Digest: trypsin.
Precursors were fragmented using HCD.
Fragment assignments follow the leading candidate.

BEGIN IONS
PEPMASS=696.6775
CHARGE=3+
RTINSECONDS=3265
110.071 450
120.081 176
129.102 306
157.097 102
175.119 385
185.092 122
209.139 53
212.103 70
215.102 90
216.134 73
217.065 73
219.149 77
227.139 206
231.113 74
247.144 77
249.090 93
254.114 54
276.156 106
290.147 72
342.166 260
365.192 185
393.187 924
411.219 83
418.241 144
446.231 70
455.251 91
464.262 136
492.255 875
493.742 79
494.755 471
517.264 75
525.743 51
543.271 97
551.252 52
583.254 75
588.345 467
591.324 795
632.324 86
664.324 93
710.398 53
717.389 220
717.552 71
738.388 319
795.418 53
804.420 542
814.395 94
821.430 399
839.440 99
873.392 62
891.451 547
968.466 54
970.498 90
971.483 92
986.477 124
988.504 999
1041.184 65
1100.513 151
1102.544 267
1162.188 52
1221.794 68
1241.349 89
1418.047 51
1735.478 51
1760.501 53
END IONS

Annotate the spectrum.
y9 (988.504); y8 (891.451); y7 (804.420); y9 2+ (494.755); y5 (588.345); imm H (110.071); y1 (175.119); y10 (1102.544); y6 (717.389); imm F (120.081); b9 (1100.513); y3 (418.241); b8 (986.477); internal PS (185.092); internal PS-CO (157.097); y10-NH3 2+ (543.271); y9-NH3 (971.483); y9-H2O (970.498); b8 2+ (493.742); internal VF-CO (219.149); internal VF (247.144); y2 (290.147); internal NP (212.103); y8 2+ (446.231); b2-H2O (254.114); b8-H2O (968.466)

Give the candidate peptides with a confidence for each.
[Carbamyl]-N[Deamidated]LHVVFTMNPSSEGLKDR
ID confidence: 0.99
Runners-up: none close

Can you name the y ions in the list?
y1, y2, y3, y5, y6, y7, y8, y9 and y10.

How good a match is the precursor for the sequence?
The theoretical m/z is 696.6775, which gives an error of 0.0 ppm.

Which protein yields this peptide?
Cytoplasmic dynein 1 heavy chain 1 (DYNC1H1, Q14204), residues 3061 to 3078.